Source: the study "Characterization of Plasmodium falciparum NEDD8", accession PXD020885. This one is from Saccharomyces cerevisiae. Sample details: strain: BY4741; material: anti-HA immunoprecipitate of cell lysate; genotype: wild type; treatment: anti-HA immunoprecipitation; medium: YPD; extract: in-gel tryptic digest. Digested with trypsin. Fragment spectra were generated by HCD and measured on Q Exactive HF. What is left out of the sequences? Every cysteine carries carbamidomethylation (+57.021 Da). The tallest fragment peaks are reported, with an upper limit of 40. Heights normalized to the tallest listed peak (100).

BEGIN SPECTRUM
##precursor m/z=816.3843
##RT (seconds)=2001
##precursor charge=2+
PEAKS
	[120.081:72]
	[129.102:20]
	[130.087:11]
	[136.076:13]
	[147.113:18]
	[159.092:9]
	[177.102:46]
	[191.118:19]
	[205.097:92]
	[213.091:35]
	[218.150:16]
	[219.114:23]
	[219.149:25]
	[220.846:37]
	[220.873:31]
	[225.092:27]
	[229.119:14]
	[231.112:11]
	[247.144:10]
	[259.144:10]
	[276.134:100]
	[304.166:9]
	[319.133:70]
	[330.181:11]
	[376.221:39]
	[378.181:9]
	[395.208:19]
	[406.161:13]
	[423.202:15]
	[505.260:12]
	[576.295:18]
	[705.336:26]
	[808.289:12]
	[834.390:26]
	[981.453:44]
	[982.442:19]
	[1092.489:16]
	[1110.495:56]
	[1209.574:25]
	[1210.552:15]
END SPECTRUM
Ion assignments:
- 120.081: Imm-F
- 129.102: y1-H2O
- 130.087: y1-NH3
- 147.113: y1
- 177.102: a2
- 191.118: internal-FA-CO
- 205.097: b2
- 218.150: y2
- 219.114: internal-FA
- 219.149: internal-FV-CO
- 229.119: internal-VE
- 247.144: internal-FV
- 276.134: b3
- 376.221: y4
- 395.208: a4
- 406.161: internal-EFE
- 423.202: b4
- 505.260: y5
- 576.295: y6
- 705.336: y7
- 834.390: y8
- 981.453: y9
- 1092.489: y10-H2O
- 1110.495: y10
- 1209.574: y11
Potential peptides:
* GFAFVEFEEAESAAK [high, 99%]
Mods: none | Mass error: +1.6 ppm | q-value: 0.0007 | Protein's organism: Saccharomyces cerevisiae | Cleavage: one end was not made by the enzyme